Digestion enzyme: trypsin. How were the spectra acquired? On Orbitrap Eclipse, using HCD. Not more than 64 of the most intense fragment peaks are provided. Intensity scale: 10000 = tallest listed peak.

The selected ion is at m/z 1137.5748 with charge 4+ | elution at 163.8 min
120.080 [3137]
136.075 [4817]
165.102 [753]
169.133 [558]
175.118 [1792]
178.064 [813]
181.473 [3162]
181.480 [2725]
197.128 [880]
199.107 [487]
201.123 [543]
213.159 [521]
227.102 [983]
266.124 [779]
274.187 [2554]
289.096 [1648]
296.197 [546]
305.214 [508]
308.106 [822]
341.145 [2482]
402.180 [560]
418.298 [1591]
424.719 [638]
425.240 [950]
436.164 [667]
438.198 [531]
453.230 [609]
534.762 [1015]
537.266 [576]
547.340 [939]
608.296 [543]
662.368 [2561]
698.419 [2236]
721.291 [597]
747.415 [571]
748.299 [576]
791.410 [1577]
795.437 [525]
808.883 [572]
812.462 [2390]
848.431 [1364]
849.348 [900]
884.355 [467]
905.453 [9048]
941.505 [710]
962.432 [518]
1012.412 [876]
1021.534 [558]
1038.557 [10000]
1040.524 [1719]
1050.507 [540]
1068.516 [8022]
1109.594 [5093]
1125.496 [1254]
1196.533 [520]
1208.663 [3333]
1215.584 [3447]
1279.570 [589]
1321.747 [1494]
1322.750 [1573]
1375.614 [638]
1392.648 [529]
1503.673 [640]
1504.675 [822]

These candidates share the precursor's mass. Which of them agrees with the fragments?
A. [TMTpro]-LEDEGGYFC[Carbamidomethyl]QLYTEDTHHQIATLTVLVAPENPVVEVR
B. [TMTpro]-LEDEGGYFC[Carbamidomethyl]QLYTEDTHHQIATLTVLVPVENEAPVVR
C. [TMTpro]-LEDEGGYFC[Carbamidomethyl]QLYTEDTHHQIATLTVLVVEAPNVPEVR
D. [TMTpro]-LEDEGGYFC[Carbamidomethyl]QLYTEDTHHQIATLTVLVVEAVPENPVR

Candidate A.

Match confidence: 99%
Identified fragments: F immonium (120.080), Y immonium (136.075), internal PV-CO (169.133), y(1) (175.118), internal PV (197.128), internal PE-CO (199.107), internal TV (201.123), internal VL (213.159), internal PE (227.102), internal HQ (266.124), y(2) (274.187), internal C[Carbamidomethyl]Q (289.096), internal PVV (296.197), tag ion (305.214), internal FC[Carbamidomethyl] (308.106), internal PEN (341.145), internal C[Carbamidomethyl]QL (402.180), b(1) (418.298), internal PVVE (425.240), internal FC[Carbamidomethyl]Q (436.164), internal PENP (438.198), internal PENPV (537.266), b(2) (547.340), b(3) (662.368), y(6) (698.419), b(4) (791.410), y(7)-NH3 (795.437), y(7) (812.462), b(5) (848.431), b(6) (905.453), y(8) (941.505), y(9)-NH3 (1021.534), y(9) (1038.557), a(7) (1040.524), b(7)-H2O (1050.507), b(7) (1068.516), y(10) (1109.594), y(11) (1208.663), b(8) (1215.584), y(12) (1321.747), y(12) iso1 (1322.750), b(9) (1375.614), b(10) (1503.673), b(10) iso1 (1504.675)